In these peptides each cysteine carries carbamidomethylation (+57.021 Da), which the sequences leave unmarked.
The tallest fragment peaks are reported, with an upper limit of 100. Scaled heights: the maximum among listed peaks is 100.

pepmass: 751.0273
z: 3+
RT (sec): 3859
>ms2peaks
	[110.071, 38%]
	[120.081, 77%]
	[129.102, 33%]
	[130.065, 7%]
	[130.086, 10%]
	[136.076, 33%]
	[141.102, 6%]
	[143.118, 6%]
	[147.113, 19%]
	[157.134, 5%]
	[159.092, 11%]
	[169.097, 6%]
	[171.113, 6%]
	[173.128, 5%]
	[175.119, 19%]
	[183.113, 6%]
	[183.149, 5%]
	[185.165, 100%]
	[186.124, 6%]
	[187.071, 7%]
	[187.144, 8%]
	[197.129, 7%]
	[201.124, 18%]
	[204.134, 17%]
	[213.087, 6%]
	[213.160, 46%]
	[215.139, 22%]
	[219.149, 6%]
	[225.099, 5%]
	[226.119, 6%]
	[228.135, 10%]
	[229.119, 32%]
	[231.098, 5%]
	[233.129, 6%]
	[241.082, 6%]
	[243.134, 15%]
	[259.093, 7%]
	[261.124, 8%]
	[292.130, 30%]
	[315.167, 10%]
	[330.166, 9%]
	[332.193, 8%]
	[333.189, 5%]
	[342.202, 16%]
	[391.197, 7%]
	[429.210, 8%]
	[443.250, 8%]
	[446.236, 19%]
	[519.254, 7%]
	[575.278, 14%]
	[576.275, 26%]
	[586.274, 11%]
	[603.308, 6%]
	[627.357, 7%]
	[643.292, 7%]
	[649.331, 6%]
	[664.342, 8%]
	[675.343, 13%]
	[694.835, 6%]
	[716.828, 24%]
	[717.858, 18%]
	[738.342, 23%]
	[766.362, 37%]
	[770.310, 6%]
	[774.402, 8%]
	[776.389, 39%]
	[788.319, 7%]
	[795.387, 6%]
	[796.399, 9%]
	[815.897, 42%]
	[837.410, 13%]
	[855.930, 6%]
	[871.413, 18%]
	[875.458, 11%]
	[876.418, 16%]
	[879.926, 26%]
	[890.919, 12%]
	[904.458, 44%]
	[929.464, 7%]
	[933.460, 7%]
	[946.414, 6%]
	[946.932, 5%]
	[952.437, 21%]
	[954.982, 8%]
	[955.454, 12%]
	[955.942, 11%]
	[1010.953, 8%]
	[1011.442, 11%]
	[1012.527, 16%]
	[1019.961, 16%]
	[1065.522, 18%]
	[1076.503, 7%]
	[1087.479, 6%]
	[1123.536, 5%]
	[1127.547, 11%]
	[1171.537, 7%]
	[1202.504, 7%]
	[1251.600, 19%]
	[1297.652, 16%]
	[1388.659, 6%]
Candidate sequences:
#1 VLEEGFTSHWIDVYENQGK, high
PTMs: none; Error: +0.3 ppm; Matched intensity: 54%; Cleavages seen: 16 of 18; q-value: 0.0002; Measured neutral mass: 2250.060 Da
Explained peaks:
110.071: Imm-H
120.081: Imm-F
129.102: y1-H2O
130.086: y1-NH3
136.076: Imm-Y
147.113: y1
159.092: Imm-W
185.165: a2
186.124: y2-H2O
187.071: int. EG
201.124: int. ID-CO
204.134: y2
213.160: b2
215.139: int. LE-CO
225.099: int. SH
229.119: int. ID
231.098: int. EE-CO
241.082: int. EE-H2O
243.134: int. LE
259.093: int. EE
315.167: y3-NH3
332.193: y3
342.202: b3
429.210: y4-NH3
446.236: y4
575.278: y5
694.835: y11 2+
738.342: y6
776.389: b7
837.410: y7
890.919: y15 2+
946.932: y16-NH3 2+
952.437: y8
1010.953: y17-H2O 2+
1011.442: y17-NH3 2+
1019.961: y17 2+
1065.522: y9
1076.503: y18 2+
1251.600: y10
1388.659: y11

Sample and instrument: Protein cleavage by trypsin. Acquisition: HCD on Orbitrap Exploris 480.